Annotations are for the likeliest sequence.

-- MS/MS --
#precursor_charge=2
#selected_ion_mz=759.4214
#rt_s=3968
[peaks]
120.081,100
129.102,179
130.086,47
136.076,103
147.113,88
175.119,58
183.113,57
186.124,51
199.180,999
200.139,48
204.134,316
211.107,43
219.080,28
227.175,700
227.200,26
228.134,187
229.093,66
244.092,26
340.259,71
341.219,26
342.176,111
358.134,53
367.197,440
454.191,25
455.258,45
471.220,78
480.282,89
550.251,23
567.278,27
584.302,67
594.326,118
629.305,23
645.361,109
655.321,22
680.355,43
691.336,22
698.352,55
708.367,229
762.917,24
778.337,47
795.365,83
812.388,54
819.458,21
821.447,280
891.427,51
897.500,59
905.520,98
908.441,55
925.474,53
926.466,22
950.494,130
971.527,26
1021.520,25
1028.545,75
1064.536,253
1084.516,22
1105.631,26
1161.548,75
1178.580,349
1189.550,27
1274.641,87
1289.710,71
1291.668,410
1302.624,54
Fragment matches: 147.113: y1, 204.134: y2, 367.197: y3, 480.282: y4, 594.326: y5, 708.367: y6, 821.447: y7, 950.494: y8, 1064.536: y9, 1178.580: y10, 1291.668: y11, 227.175: b2, 340.259: b3, 129.102: y1-H2O, 130.086: y1-NH3, 186.124: y2-H2O, 691.336: y6-NH3, 1161.548: y10-NH3, 1274.641: y11-NH3, 680.355: b6-NH3, 199.180: a2, 200.139: int. LN-CO, 228.134: int. LN, 229.093: int. NN, 244.092: int. NE, 341.219: int. ILN, 342.176: int. LNN, 358.134: int. NNE, 455.258: int. ILNN, 471.220: int. LNNE, 136.076: imm. Y
Top hit: IILNNELNNIYGK
Assignment confidence: confident, 99%
Theoretical neutral mass: 1516.8249 Da; Mass error: +2.2 ppm; Share of listed intensity explained: 79%; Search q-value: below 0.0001; Observed mass: 1516.828 Da; Residues the ladder does not order: none

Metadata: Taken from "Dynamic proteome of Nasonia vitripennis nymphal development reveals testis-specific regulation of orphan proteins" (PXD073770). The sample was sourced from Nasonia vitripennis. Tissues crushed in liquid nitrogen, lysed in PBS with 0.1% SDS and protease inhibitors; 15 µg short-run SDS-PAGE, single band in-gel reduced, alkylated, trypsin-digested; label-free nanoLC-MS/MS on Q Exactive HF. Digested with trypsin. Which instrument? Q Exactive HF.